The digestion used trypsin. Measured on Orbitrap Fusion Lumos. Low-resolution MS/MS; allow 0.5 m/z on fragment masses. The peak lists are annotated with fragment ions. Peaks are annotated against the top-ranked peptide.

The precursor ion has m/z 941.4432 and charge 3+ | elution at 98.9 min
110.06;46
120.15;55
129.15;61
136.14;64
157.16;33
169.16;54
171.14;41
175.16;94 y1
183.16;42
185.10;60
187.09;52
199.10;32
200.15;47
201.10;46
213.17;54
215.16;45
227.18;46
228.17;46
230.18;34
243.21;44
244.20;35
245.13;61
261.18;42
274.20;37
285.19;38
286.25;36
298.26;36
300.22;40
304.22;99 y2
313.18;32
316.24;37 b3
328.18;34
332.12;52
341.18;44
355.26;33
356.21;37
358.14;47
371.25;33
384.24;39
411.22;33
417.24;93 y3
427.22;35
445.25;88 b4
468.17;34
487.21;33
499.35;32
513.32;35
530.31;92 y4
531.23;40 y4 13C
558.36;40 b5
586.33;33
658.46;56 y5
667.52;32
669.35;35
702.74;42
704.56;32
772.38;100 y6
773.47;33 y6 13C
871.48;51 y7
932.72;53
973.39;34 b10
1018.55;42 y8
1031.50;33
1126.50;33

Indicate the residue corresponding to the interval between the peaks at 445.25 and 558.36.
Delta = 113.11; match: leucine or isoleucine (L/I) (residue mass 113.08).

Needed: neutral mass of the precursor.
2821.308 Da, found by subtracting 1.00728 from the m/z and multiplying the difference by 3.

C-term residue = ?
It is arginine (R).

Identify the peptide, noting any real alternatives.
LSDEIGSGVDVAIC[+57.0215]DTGDM[+15.9949]VNQLIER (prob. 99%)

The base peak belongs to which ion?
That's y6 at m/z 772.38, in other words the last 6 residues (NQLIER), charge 1+.

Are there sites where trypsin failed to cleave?
Zero missed sites.